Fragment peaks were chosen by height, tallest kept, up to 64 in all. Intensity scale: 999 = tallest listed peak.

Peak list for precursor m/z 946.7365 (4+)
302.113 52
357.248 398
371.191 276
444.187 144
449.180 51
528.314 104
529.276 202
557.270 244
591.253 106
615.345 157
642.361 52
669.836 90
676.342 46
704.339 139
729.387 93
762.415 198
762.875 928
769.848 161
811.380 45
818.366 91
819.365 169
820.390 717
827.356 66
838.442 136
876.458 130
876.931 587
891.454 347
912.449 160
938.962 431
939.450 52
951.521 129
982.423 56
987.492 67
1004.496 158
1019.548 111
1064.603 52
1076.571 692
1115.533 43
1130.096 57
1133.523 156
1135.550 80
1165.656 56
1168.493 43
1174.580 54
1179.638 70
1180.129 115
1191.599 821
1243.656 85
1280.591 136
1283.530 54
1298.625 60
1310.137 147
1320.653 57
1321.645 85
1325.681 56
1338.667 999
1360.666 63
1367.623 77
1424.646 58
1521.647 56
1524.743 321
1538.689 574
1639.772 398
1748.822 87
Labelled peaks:
y6	642.36
y7	729.39
b9	838.44
y8	876.46
b10	951.52
y9-NH3	987.49
b11	1064.60
b21^2	1130.10
y10	1135.55
b12	1165.66
b22^2	1179.64
b23^2	1243.66
y11-H2O	1280.59
y11	1298.63
y22^2	1310.14
y23^2	1360.67
Best hit: AGAKPDQIGIITPYEGQRSYLVQYMQFSGSLHTK
How sure: 0.90
Mods: none
Molecular formula: C170H263N45O51S
Calculated mass: 3782.9090 Da
Precursor error: +2.1 ppm
Explained intensity: 11%
Bonds covered: 11 of 33
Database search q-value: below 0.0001
Protein match: Regulator of nonsense transcripts 1 (Upf1, Q9EPU0)
Residues: 789-822
Organism: Mus musculus

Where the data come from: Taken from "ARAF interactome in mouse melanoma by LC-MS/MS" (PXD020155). The sample under study is from Mus musculus. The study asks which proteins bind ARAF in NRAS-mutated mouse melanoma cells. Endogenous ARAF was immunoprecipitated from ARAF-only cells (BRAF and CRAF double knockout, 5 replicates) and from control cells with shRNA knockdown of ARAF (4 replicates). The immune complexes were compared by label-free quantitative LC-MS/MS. Protease for the digest: trypsin. MS instrument: Q Exactive HF-X | fragmentation: HCD.